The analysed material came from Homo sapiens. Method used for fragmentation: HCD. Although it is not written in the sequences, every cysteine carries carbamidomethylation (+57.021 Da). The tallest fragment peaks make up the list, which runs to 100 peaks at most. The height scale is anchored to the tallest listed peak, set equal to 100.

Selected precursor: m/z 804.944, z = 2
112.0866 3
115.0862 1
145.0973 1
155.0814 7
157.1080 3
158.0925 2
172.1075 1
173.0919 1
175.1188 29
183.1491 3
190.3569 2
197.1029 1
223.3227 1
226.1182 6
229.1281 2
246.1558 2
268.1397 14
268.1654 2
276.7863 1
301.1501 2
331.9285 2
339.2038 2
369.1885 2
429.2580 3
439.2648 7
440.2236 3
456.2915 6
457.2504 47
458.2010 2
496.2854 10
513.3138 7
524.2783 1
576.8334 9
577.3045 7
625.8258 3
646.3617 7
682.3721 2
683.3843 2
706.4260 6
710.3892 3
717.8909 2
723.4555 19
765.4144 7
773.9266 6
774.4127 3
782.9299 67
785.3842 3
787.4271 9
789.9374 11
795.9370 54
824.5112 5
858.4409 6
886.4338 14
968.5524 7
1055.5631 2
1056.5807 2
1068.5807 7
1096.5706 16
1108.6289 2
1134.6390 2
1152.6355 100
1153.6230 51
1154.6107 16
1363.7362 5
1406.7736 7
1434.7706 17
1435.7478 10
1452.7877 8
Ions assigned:
- 175.12: y(1) +R
- 246.16: y(2) +A
- 456.29: y(4) +PL
- 513.31: y(5) +G
- 723.46: y(7) +PL
- 824.51: y(8) +T
- 968.55: y(10) +GS
- 1152.64: y(12) +PS
- 683.38: y(14)(2+) +GR
- 173.09: b(2) +AT
- 301.15: b(4) +AG
- 457.25: b(5) +R
- 785.38: b(9)
- 886.43: b(10) +T
- 1096.57: b(12) +PL
- 577.30: b(13)(2+) +G
- 625.83: b(14)(2+) +P
- 1363.74: b(15) +L
- 682.37: b(15)(2+)
- 1434.77: b(16) +A
- 717.89: b(16)(2+)
- 157.11: y(1)-H2O
- 158.09: y(1)-NH3
- 229.13: y(2)-NH3
- 439.26: y(4)-NH3
- 496.29: y(5)-NH3
- 706.43: y(7)-NH3
- 1134.64: y(12)-H2O
- 646.36: y(13)-NH3(2+)
- 710.39: y(15)-NH3(2+)
- 155.08: b(2)-H2O
- 226.12: b(3)-H2O
- 440.22: b(5)-NH3
- 145.10: a(2)
- 429.26: a(5)
- 858.44: a(10)
- 1068.58: a(12)
- 1406.77: a(16)
- 795.94: p-H2O(2+)
- 268.17: PLG internal
- 339.20: GPLA internal
- 112.09: immonium R-NH3
Top hit: ATAGRPSGSTPLGPLAR - 99%
Organism: Homo sapiens | Measured neutral mass: 1607.873 Da | Residues whose order the peaks leave open: A1-T2, P6-S7, G8-S9, P11-L12